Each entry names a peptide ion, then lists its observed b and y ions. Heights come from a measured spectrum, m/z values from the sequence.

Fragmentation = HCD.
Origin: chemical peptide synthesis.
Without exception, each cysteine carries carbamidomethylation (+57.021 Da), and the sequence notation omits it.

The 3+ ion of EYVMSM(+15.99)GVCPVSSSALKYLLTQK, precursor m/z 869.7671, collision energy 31
147.1128 [10] <y1>
275.1714 [9] <y2>
293.1132 [100] <b2>
376.2191 [28] <y3>
392.1816 [42] <b3>
489.3031 [14] <y4>
523.2221 [5] <b4>
602.3872 [8] <y5>
669.8850 [16] <y12(2+)>
765.4505 [21] <y6>
767.9456 [57] <y14(2+)>
847.9609 [84] <y15(2+)>
893.5455 [16] <y7>
897.4951 [11] <y16(2+)>
926.0059 [53] <y17(2+)>
999.5236 [15] <y18(2+)>
1006.6295 [11] <y8>
1043.0396 [38] <y19(2+)>
1108.5598 [19] <y20(2+)>
1158.0940 [10] <y21(2+)>
1164.6987 [13] <y10>
1251.7307 [16] <y11>
1338.7627 [32] <y12>
1437.8312 [5] <y13>
1534.8839 [44] <y14>
1694.9146 [15] <y15>

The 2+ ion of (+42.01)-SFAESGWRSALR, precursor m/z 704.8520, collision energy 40
175.1190 [100] <y1>
277.1183 [53] <b2>
288.2030 [7] <y2>
348.1554 [65] <b3>
359.2401 [9] <y3>
394.7299 [5] <y6(2+)>
423.2407 [7] <y7(2+)>
446.2722 [33] <y4>
466.7567 [46] <y8(2+)>
477.1980 [9] <b4>
531.2780 [3] <y9(2+)>
564.2300 [2] <b5>
566.7965 [6] <y10(2+)>
602.3733 [1] <y5>
621.2515 [1] <b6>
640.3307 [4] <y11(2+)>
788.4526 [1] <y6>
932.5061 [4] <y8>
963.4319 [6] <b8>
1050.4640 [3] <b9>
1061.5487 [3] <y9>
1121.5011 [7] <b10>
1132.5858 [1] <y10>
1234.5851 [6] <b11>

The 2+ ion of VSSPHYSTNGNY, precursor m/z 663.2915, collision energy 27
182.0812 [100] <y1>
187.1077 [59] <b2>
274.1397 [3] <b3>
296.1241 [38] <y2>
353.1456 [11] <y3>
467.1885 [6] <y4>
487.2223 [8] <b9(2+)>
508.2514 [35] <b5>
515.7331 [16] <b10(2+)>
568.2361 [6] <y5>
570.2413 [2] <y10(2+)>
572.7545 [24] <b11(2+)>
655.2682 [19] <y6>
671.3148 [54] <b6>
758.3468 [25] <b7>
818.3315 [6] <y7>
859.3945 [22] <b8>
955.3904 [25] <y8>
973.4374 [40] <b9>
1030.4589 [77] <b10>
1052.4432 [19] <y9>
1139.4752 [16] <y10>
1144.5018 [60] <b11>
1226.5072 [15] <y11>

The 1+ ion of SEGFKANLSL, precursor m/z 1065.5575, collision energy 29
217.0819 [16] <b2>
274.1034 [44] <b3>
421.1718 [40] <b4>
517.2980 [2] <y5>
549.2667 [27] <b5>
620.3038 [96] <b6>
645.3930 [40] <y6>
734.3468 [63] <b7>
792.4614 [8] <y7>
847.4308 [100] <b8>
849.4828 [27] <y8>
934.4629 [33] <b9>
978.5255 [2] <y9>

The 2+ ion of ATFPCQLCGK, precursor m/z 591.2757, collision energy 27
147.1128 [2] <y1>
173.0921 [8] <b2>
204.1343 [5] <y2>
303.1574 [2] <y5(2+)>
364.1649 [6] <y3>
383.1727 [3] <y6(2+)>
431.6991 [100] <y7(2+)>
477.2490 [4] <y4>
505.2333 [58] <y8(2+)>
605.3076 [5] <y5>
765.3382 [12] <y6>
862.3910 [93] <y7>
1009.4594 [13] <y8>

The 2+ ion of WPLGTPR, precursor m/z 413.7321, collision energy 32
175.1190 [4] <y1>
272.1717 [7] <y2>
284.1393 [3] <b2>
320.6925 [30] <y6(2+)>
373.2194 [3] <y3>
397.2234 [3] <b3>
430.2408 [58] <y4>
543.3250 [50] <y5>
640.3777 [100] <y6>

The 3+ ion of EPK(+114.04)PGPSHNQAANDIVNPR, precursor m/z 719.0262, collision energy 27
243.1452 [1] <y4(2+)>
272.1717 [5] <y2>
386.2146 [5] <y3>
414.2221 [1] <y7(2+)>
469.2405 [13] <b3>
485.2831 [9] <y4>
598.3671 [8] <y5>
606.3100 [4] <y11(2+)>
629.3022 [3] <b11(2+)>
674.8395 [3] <y12(2+)>
718.3555 [24] <y13(2+)>
766.8818 [9] <y14(2+)>
795.3926 [7] <y15(2+)>
827.4370 [16] <y7>
835.8977 [6] <b15(2+)>
843.9189 [100] <y16(2+)>
898.4741 [16] <y8>
964.9879 [3] <y17(2+)>
969.5112 [11] <y9>
1097.5698 [4] <y10>
1211.6127 [3] <y11>

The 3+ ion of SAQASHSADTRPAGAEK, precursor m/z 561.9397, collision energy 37
147.1128 [29] <y1>
159.0764 [26] <b2>
276.1554 [7] <y2>
287.1350 [18] <b3>
358.1721 [7] <b4>
415.2299 [100] <y8(2+)>
445.2041 [4] <b5>
508.2620 [3] <y10(2+)>
551.7780 [12] <y11(2+)>
572.3038 [16] <y6>
582.2631 [6] <b6>
620.3074 [23] <y12(2+)>
663.8235 [25] <y13(2+)>
669.2951 [9] <b7>
699.3420 [24] <y14(2+)>
704.8318 [4] <b15(2+)>
740.3322 [3] <b8>
763.3713 [5] <y15(2+)>
769.3531 [6] <b16(2+)>
829.4526 [30] <y8>
855.3591 [19] <b9>
944.4796 [8] <y9>
1015.5167 [11] <y10>
1102.5487 [34] <y11>

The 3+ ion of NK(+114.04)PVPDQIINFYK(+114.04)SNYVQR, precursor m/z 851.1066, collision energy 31
175.1190 [13] <y1>
303.1775 [16] <y2>
357.1881 [100] <b2>
402.2459 [14] <y3>
447.2274 [6] <b7(2+)>
503.7694 [8] <b8(2+)>
504.7647 [4] <y7(2+)>
553.3093 [27] <b4>
565.3093 [9] <y4>
586.2964 [9] <y8(2+)>
659.8306 [7] <y9(2+)>
679.3522 [19] <y5>
716.8521 [5] <y10(2+)>
766.3842 [61] <y6>
893.4476 [21] <b7>
1000.0052 [92] <y15(2+)>
1006.5316 [12] <b8>
1008.5221 [44] <y7>
1049.5394 [8] <y16(2+)>
1098.0658 [41] <y17(2+)>
1119.6157 [5] <b9>
1171.5854 [42] <y8>
1233.6586 [5] <b10>
1318.6538 [22] <y9>
1432.6968 [41] <y10>
1545.7809 [21] <y11>
1658.8649 [4] <y12>

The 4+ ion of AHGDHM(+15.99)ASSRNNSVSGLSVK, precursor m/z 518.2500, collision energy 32
147.1128 [37] <y1>
209.1033 [50] <b2>
246.1812 [10] <y2>
259.6089 [27] <b5(2+)>
266.1248 [2] <b3>
333.1266 [26] <b6(2+)>
333.2133 [13] <y3>
381.1517 [3] <b4>
432.1829 [3] <b12(3+)>
461.1936 [24] <b13(3+)>
503.3188 [10] <y5>
518.2631 [100] <y15(3+)>
523.2271 [3] <b15(3+)>
563.9494 [9] <y16(3+)>
590.3508 [54] <y6>
602.2917 [3] <y17(3+)>
621.2989 [41] <y18(3+)>
624.3387 [7] <y12(2+)>
647.7707 [5] <b12(2+)>
666.9852 [3] <y19(3+)>
667.8548 [34] <y13(2+)>
691.2867 [19] <b13(2+)>
703.3734 [57] <y14(2+)>
776.8911 [12] <y15(2+)>
812.8477 [19] <b16(2+)>
869.3897 [4] <b17(2+)>

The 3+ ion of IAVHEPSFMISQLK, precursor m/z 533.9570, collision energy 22
147.1128 [5] <y1>
185.1284 [8] <b2>
260.1969 [8] <y2>
294.6894 [21] <y5(2+)>
360.2097 [34] <y6(2+)>
367.6952 [5] <b7(2+)>
388.2554 [7] <y3>
433.7439 [19] <y7(2+)>
441.2294 [23] <b8(2+)>
475.2875 [73] <y4>
506.7497 [26] <b9(2+)>
525.7863 [9] <y9(2+)>
550.2984 [13] <b5>
563.2917 [7] <b10(2+)>
588.3715 [100] <y5>
708.3712 [20] <y12(2+)>
719.4120 [55] <y6>
734.3832 [31] <b7>
743.8898 [30] <y13(2+)>
866.4804 [11] <y7>
881.4516 [67] <b8>
1012.4921 [40] <b9>